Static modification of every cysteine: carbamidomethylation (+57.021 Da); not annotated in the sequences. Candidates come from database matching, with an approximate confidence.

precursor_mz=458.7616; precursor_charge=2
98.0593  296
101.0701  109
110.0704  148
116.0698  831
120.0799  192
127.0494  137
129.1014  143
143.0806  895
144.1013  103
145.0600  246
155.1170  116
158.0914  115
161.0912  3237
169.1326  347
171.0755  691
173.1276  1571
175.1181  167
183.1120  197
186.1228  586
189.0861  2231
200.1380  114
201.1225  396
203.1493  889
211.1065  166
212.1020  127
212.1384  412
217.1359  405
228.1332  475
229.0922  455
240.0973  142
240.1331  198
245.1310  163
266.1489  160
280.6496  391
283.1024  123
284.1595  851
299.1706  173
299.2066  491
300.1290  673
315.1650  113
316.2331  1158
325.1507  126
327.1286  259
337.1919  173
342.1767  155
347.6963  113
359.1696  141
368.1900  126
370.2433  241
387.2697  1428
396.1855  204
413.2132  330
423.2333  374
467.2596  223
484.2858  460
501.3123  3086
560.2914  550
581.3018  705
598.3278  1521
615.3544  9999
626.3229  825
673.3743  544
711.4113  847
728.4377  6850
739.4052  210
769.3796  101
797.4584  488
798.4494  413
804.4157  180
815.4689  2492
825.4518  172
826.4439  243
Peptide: TSLNNALR[Dimethyl]
ID confidence: highly likely, 90%
Not ruled out: n/a
Mods: dimethylation on R8; Chemical formula: C38H69N13O13; Theoretical neutral mass: 915.5138 Da; Precursor mass error: -5.6 ppm; Protein: 2,3,4,5-tetrahydropyridine-2,6-dicarboxylate N-succinyltransferase (Fjoh_2524, A5FGW7); Position in protein: 258-265; Organism: Flavobacterium johnsoniae; Stretches of unproven order: none
Matched peaks: 161.0912 = a2, 171.0755 = b2-H2O, 173.1276 = internal-SL-CO, 183.1120 = internal-SL-H2O, 186.1228 = y1-NH3, 189.0861 = b2, 200.1380 = internal-LN-CO, 201.1225 = internal-SL, 203.1493 = y1, 228.1332 = internal-LN, 229.0922 = internal-NN, 284.1595 = b3-H2O, 299.1706 = internal-NAL, 299.2066 = y2-NH3, 300.1290 = internal-NNA, 315.1650 = internal-SLN, 316.2331 = y2, 342.1767 = internal-LNN, 370.2433 = y3-NH3, 387.2697 = y3, 413.2132 = internal-LNNA, 484.2858 = y4-NH3, 501.3123 = y4, 598.3278 = y5-NH3, 615.3544 = y5, 711.4113 = y6-NH3, 728.4377 = y6, 797.4584 = y7-H2O, 798.4494 = y7-NH3, 815.4689 = y7

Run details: Sample species: Flavobacterium johnsoniae UW101. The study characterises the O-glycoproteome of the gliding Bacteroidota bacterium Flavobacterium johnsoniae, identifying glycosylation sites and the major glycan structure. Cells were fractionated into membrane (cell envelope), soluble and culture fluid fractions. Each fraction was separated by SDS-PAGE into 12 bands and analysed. The digestion used trypsin. Which instrument? Orbitrap Fusion Lumos.